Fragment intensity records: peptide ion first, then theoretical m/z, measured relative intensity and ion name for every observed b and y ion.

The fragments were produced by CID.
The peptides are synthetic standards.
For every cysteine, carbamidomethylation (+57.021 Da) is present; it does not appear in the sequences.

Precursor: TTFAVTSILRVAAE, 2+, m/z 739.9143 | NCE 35
219.098=70 (y2)
290.135=50 (y3)
389.203=120 (y4)
421.208=20 (b4)
520.277=60 (b5)
545.304=529 (y5)
565.332=20 (y11++)
595.351=420 (b11++)
621.324=20 (b6)
630.869=809 (b12++)
638.867=20 (y12++)
658.388=340 (y6)
666.388=999 (b13++)
689.390=10 (y13++)
708.356=50 (b7)
771.472=70 (y7)
821.440=100 (b8)
858.504=100 (y8)
934.524=90 (b9)
959.552=190 (y9)
1058.620=70 (y10)
1090.625=350 (b10)
1129.658=30 (y11)
1189.694=230 (b11)
1260.731=509 (b12)
1276.726=10 (y12)
1331.768=30 (b13)

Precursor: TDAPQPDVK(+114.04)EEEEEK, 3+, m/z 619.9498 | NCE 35
217.082=130 (b2)
276.155=20 (y2)
288.119=90 (b3)
405.198=10 (y3)
513.230=60 (b5)
517.735=70 (y7++)
534.241=20 (y4)
567.270=70 (y8++)
598.283=20 (b10++)
663.283=30 (y5)
673.310=490 (y10++)
725.310=10 (b7)
737.339=20 (y11++)
785.865=859 (y12++)
792.326=50 (y6)
821.384=999 (y13++)
824.378=20 (b8)
878.897=60 (y14++)
1345.612=20 (y10)

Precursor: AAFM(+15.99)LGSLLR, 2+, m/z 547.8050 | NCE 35
175.119=80 (y1)
288.203=100 (y2)
290.150=50 (b3)
329.716=10 (y6++)
401.287=80 (y3)
403.234=70 (y7++)
437.185=150 (b4)
476.768=999 (y8++)
488.319=150 (y4)
512.286=210 (y9++)
607.291=70 (b6)
658.425=280 (y6)
694.323=40 (b7)
805.460=160 (y7)
807.407=50 (b8)
920.491=90 (b9)
952.528=50 (y8)

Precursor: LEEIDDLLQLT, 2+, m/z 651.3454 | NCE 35
233.150=105 (y2)
243.134=105 (b2)
361.208=210 (y3)
372.177=79 (b3)
474.292=237 (y4)
485.261=184 (b4)
587.376=131 (y5)
600.288=315 (b5)
702.403=79 (y6)
715.314=184 (b6)
817.430=158 (y7)
828.399=342 (b7)
941.483=394 (b8)
1069.541=999 (b9)
1182.625=237 (b10)

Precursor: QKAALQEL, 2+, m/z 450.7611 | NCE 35
261.145=363 (y2)
385.214=999 (b7++)
389.203=454 (y3)
502.287=272 (y4)
512.319=182 (b5)
640.378=363 (b6)
644.361=272 (y6)
769.420=182 (b7)

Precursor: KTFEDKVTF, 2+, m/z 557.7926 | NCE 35
166.086=94 (y1)
230.150=109 (b2)
267.134=593 (y2)
366.202=47 (y3)
375.195=16 (b6++)
377.218=47 (b3)
424.729=78 (b7++)
443.221=156 (y7++)
475.253=999 (b8++)
494.297=203 (y4)
506.261=234 (b4)
609.324=281 (y5)
621.288=359 (b5)
738.367=125 (y6)
749.383=219 (b6)
848.451=734 (b7)
885.435=546 (y7)
949.499=156 (b8)
986.483=859 (y8)

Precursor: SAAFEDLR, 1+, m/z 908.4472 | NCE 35
288.203=999 (y2)
377.182=30 (b4)
403.230=190 (y3)
506.225=60 (b5)
532.273=30 (y4)
621.251=80 (b6)
679.341=50 (y5)
734.336=30 (b7)
750.378=140 (y6)
821.415=50 (y7)

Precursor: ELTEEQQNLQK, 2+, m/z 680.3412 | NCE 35
243.134=50 (b2)
275.171=220 (y2)
344.182=50 (b3)
388.255=230 (y3)
444.233=20 (y7++)
473.224=60 (b4)
502.298=679 (y4)
508.754=90 (y8++)
559.278=999 (y9++)
602.267=120 (b5)
615.820=30 (y10++)
630.357=629 (y5)
730.325=120 (b6)
758.416=769 (y6)
858.384=180 (b7)
887.458=739 (y7)
972.427=100 (b8)
1016.501=340 (y8)
1085.511=210 (b9)
1117.548=310 (y9)
1213.570=240 (b10)

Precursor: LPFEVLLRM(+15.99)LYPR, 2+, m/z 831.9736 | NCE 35
272.172=120 (y2)
358.213=20 (b3)
435.235=110 (y3)
482.773=10 (y7++)
487.255=50 (b4)
539.315=20 (y8++)
548.319=90 (y4)
558.318=140 (b9++)
586.324=100 (b5)
588.850=270 (y9++)
614.860=60 (b10++)
653.371=60 (y10++)
695.354=180 (y5)
696.391=999 (b11++)
699.408=120 (b6)
726.905=40 (y11++)
744.918=50 (b12++)
775.432=230 (y12++)
812.492=40 (b7)
851.456=20 (y6)
968.593=150 (b8)
1077.624=10 (y8)
1115.628=40 (b9)
1176.692=10 (y9)
1228.712=80 (b10)
1391.776=220 (b11)
1488.828=30 (b12)

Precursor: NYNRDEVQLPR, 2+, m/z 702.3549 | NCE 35
272.172=320 (y2)
278.114=70 (b2)
371.216=10 (y6++)
385.256=200 (y3)
392.156=40 (b3)
396.667=20 (b6++)
428.730=10 (y7++)
446.201=30 (b7++)
506.780=100 (y8++)
510.231=40 (b8++)
513.314=280 (y4)
548.258=150 (b4)
563.802=130 (y9++)
566.773=270 (b9++)
612.383=999 (y5)
615.299=20 (b10++)
645.333=120 (y10++)
663.284=969 (b5)
741.425=959 (y6)
792.327=679 (b6)
856.452=549 (y7)
891.396=210 (b7)
1019.454=410 (b8)
1126.596=10 (y9)
1132.538=659 (b9)
1229.591=90 (b10)

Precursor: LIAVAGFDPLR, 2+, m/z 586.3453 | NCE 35
227.175=150 (b2)
298.213=260 (b3)
352.690=30 (y6++)
385.256=160 (y3)
388.208=10 (y7++)
397.281=240 (b4)
437.743=20 (y8++)
468.318=490 (b5)
473.261=180 (y9++)
500.283=220 (y4)
525.340=140 (b6)
529.803=60 (y10++)
647.351=190 (y5)
672.408=120 (b7)
704.373=999 (y6)
775.410=909 (y7)
787.435=120 (b8)
874.478=260 (y8)
945.515=460 (y9)
997.572=20 (b10)

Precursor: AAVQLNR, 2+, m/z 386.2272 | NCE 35
143.081=90 (b2)
175.119=120 (y1)
242.150=200 (b3)
265.656=30 (y4++)
289.162=160 (y2)
315.190=999 (y5++)
350.709=90 (y6++)
370.208=140 (b4)
402.246=330 (y3)
483.293=90 (b5)
530.305=549 (y4)
597.336=40 (b6)
629.373=250 (y5)
700.410=10 (y6)

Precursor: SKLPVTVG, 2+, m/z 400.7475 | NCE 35
175.108=110 (y2)
216.134=220 (b2)
276.155=70 (y3)
313.697=20 (b6++)
329.218=110 (b3)
357.231=10 (y7++)
363.231=999 (b7++)
375.224=30 (y4)
426.271=30 (b4)
472.277=200 (y5)
525.340=120 (b5)
585.361=340 (y6)
626.387=300 (b6)
725.456=20 (b7)

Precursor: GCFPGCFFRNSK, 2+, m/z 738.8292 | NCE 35
504.289=100 (y4)
556.769=999 (y9++)
630.303=300 (y10++)
651.357=100 (y5)
710.318=200 (y11++)
1015.478=100 (y8)
1112.531=599 (y9)